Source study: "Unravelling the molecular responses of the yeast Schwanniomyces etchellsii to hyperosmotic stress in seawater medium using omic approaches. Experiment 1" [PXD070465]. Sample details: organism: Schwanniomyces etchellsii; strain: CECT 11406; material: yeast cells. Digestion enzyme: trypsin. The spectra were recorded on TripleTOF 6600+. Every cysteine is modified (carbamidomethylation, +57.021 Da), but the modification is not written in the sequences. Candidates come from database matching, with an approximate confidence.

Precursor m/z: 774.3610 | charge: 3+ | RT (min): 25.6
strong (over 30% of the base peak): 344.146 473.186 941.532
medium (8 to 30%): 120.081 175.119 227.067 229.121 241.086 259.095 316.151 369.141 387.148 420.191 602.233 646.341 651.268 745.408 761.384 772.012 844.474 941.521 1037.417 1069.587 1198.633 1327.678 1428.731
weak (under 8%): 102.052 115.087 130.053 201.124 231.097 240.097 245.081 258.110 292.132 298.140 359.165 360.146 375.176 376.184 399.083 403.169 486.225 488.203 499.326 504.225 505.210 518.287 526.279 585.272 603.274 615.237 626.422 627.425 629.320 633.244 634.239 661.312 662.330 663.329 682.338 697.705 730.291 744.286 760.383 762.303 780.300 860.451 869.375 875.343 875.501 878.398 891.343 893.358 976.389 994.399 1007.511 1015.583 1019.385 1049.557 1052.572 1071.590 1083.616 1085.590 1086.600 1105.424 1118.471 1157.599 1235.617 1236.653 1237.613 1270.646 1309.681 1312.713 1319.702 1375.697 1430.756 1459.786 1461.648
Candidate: (ac)-SDVEEQYTEEQPVVQEELK
Probability correct: 99%
PTMs: acetylation on the N-terminus
Annotation: int. VE-CO = 201.124, b2-H2O = 227.067, int. VE = 229.121, int. TE = 231.097, int. EQ-H2O = 240.097, b2 = 245.081, int. EQ = 258.110, int. EE = 259.095, int. QY = 292.132, a3 = 316.151, b3 = 344.146, b4 = 473.186, int. TEEQ = 488.203, y4 = 518.287, b5 = 602.233, y5-NH3 = 629.320, y5 = 646.341, int. PVVQEE = 682.338, b6 = 730.291, y6 = 745.408, y7 = 844.474, b7-H2O = 875.343, b7 = 893.358, y8 = 941.532, b8-H2O = 976.389, b8 = 994.399, y9-NH3 = 1052.572, y9 = 1069.587, b9-H2O = 1105.424, y10 = 1198.633, y11-H2O = 1309.681, y11 = 1327.678, y12 = 1428.731